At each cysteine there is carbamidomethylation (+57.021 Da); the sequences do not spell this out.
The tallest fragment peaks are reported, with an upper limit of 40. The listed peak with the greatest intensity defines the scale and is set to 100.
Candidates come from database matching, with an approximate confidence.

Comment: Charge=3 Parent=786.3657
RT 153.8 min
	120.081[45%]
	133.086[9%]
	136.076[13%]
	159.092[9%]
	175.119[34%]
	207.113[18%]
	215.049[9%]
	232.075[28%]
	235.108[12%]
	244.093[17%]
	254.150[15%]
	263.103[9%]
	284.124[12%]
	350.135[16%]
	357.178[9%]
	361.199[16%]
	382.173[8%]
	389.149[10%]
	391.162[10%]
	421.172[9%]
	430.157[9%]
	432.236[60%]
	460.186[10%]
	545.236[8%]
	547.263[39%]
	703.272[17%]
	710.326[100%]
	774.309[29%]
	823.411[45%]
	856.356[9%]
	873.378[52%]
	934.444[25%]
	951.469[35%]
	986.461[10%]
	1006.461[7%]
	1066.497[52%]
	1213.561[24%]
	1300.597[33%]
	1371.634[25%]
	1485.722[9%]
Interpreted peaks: 175.119 y1 | 361.199 y2 | 432.236 y3 | 547.263 y4 | 710.326 y5 | 823.411 y6 | 951.469 y7 | 1066.497 y8 | 1213.561 y9 | 1300.597 y10 | 1371.634 y11 | 232.075 b2 | 460.186 b4 | 703.272 b6 | 774.309 b7 | 873.378 b8 | 986.461 b9 | 934.444 y7-NH3 | 856.356 b8-NH3 | 207.113 int(SF-CO) | 235.108 int(SF) | 244.093 int(DQ) | 263.103 int(FD) | 350.135 int(SFD) | 357.178 int(LDQ) | 389.149 int(CLD) | 391.162 int(FDQ) | 421.172 int(ASFD) | 430.157 int(DQDA) | 120.081 imm. F | 136.076 imm. Y | 159.092 imm. W
Best match: ACLDQDAVIASFDQLYDAWR, firm, 99%
Modifications: only the fixed ones | Chemical formula: C104H153N27O34S | Precursor error: -1.7 ppm | Matched intensity: 91% | Backbone bonds with an ion: 16 of 19 | Source protein: Hyaluronan and proteoglycan link protein 1 (HAPLN1, P10915) | Protein positions: 180-199 | Organism: Homo sapiens | Observed mass: 2356.075 Da | Specificity: one end was not made by the enzyme | Stretches of unproven order: A1-C2, L3-D4, Q5-D6

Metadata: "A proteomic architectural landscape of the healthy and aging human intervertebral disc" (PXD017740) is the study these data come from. Organism: Homo sapiens. Recorded for this sample: material: intervertebral disc; extract: 4M guanidine hydrochloride extract, tryptic peptides; fraction: high pH reversed-phase fraction 2. Digestion enzyme: trypsin. Acquired on Orbitrap Fusion Lumos with HCD.